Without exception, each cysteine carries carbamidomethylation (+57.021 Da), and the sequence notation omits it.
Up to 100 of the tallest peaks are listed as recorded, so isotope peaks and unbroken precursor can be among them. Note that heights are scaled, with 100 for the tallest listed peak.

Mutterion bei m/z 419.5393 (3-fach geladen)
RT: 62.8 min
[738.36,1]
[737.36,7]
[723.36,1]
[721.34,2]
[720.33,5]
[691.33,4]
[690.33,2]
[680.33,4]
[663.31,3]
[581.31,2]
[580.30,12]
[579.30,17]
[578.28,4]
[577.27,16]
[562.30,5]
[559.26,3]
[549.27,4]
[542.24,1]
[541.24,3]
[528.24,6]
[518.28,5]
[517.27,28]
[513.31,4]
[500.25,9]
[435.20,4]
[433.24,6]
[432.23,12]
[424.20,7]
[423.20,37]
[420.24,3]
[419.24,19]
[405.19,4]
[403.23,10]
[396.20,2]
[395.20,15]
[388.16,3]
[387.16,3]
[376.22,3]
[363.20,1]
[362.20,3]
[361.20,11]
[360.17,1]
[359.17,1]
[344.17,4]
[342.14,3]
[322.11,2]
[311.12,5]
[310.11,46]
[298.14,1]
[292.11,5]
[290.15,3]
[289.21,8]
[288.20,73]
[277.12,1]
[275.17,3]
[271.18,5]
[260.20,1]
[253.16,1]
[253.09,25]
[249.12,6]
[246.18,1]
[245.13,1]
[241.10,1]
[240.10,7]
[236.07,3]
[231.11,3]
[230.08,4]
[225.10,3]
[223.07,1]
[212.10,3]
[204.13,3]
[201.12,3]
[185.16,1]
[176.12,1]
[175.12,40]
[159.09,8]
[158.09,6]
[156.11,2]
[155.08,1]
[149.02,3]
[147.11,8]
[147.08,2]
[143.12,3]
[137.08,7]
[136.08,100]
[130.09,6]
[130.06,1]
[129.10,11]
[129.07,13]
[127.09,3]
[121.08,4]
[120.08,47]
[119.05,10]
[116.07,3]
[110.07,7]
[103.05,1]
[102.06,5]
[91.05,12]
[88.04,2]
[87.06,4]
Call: DHGLPGYNDIR
Assignment confidence: confident, 99%
Alternative assignments: none
Mods: none; Elemental formula: C54H81N17O18; Mass error: +1.2 ppm; Intensity explained: 62%; Bond coverage: 9 of 10; From protein: NAD(P)H oxidase (H2O2-forming) (MEDL_7909, A0A8S3QDP3); Position in protein: 458-468; Species: Mytilus edulis; Observed mass: 1255.596 Da
Ion assignments:
- 136.08: imm. Y
- 288.20: y2
- 310.11: b3
- 175.12: y1
- 423.20: b4
- 517.27: y4
- 253.09: b2
- 577.27: b6
- 395.20: a4
- 403.23: y3
- 500.25: y4-NH3
- 289.21: y2 isotope
- 110.07: imm. H
- 137.08: imm. Y isotope
- 737.36: y6
- 424.20: b4 isotope
- 158.09: y1-NH3
- 720.33: y6-NH3
- 271.18: y2-NH3
- 292.11: b3-H2O
- 518.28: y4 isotope
- 311.12: b3 isotope
- 578.28: b6 isotope
- 87.06: imm. N
- 549.27: a6
- 230.08: int ND
- 405.19: b4-H2O
- 680.33: y5
- 212.10: b4 2+
- 663.31: y5-NH3
- 559.26: b6-H2O
- 127.09: int PG-CO
- 225.10: a2
- 396.20: a4 isotope
- 88.04: a1
- 721.34: y6-NH3 isotope
- 738.36: y6 isotope
- 155.08: int PG
- 176.12: y1 isotope

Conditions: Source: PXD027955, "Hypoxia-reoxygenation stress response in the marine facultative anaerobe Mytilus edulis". The specimen is from Mytilus edulis. The sample: material: digestive gland mitochondria; extract: phosphoprotein enrichment; treatment: hypoxia-reoxygenation (10 min anoxia, 15 min reoxygenation). For digestion, trypsin was used. What were the spectra measured on? Q Exactive.